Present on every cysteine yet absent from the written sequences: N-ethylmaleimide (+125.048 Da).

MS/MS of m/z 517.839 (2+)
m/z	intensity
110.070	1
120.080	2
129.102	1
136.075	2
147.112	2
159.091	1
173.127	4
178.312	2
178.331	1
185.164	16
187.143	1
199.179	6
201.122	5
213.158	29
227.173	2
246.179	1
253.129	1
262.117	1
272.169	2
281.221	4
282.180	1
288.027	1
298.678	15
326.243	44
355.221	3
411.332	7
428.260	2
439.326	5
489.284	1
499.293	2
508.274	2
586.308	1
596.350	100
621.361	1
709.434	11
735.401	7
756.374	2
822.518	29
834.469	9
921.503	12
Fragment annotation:
272.169 → y2 +PR
428.260 → y4 +GV
499.293 → y5 +A
596.350 → y6 +P
298.678 → y6(2+)
709.434 → y7 +I
355.221 → y7(2+)
822.518 → y8 +I
213.158 → b2 +IV
326.243 → b3 +I
439.326 → b4 +I
185.164 → a2
411.332 → a4
199.179 → internal-II-CO
227.173 → internal-II
282.180 → internal-IPA
Best hit: IVIIPAGVPR
Probability correct: 80%
Other candidates: LVLIPAGVPR, probability 15%
Leucine and isoleucine cannot be told apart here.
Precursor neutral mass: 1033.663 Da

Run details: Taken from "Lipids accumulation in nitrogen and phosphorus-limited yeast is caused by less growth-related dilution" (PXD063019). The study covers Yarrowia lipolytica and Rhodotorula toruloides. The sample: strain: IFO0880; material: cells; method: label-free data-dependent acquisition, Orbitrap Fusion Lumos. Enzyme: trypsin. These are HCD spectra.